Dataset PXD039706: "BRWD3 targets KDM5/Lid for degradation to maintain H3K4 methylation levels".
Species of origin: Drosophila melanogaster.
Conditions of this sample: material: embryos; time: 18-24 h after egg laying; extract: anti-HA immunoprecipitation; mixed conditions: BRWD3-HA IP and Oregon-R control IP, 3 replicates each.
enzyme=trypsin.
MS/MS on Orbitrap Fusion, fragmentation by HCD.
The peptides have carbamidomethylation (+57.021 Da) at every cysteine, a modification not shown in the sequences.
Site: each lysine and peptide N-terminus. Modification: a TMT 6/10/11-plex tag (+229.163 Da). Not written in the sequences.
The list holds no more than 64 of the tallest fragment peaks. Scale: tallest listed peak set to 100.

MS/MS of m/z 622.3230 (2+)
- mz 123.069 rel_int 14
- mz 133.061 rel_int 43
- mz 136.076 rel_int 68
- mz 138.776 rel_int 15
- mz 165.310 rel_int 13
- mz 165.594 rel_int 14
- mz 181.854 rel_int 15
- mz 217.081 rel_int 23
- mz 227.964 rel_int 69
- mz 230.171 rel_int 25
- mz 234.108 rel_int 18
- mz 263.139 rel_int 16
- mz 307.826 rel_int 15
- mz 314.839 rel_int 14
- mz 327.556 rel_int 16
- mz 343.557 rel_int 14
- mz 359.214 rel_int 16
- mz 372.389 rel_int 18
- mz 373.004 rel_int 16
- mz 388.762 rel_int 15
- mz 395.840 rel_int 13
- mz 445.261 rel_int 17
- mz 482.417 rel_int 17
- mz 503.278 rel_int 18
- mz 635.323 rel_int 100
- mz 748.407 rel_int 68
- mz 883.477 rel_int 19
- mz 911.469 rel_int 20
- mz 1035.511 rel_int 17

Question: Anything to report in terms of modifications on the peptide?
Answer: No, none to report.

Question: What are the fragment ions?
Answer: y1 = 133.061, Imm-Y = 136.076, y2-17 = 217.081, whole tag = 230.171, y2 = 234.108, int(YV) = 263.139, b1 = 359.214, b3 = 635.323, b4 = 748.407, a5 = 883.477, b5 = 911.469

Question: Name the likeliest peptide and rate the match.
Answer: EFEIYVTN (confident, 99%)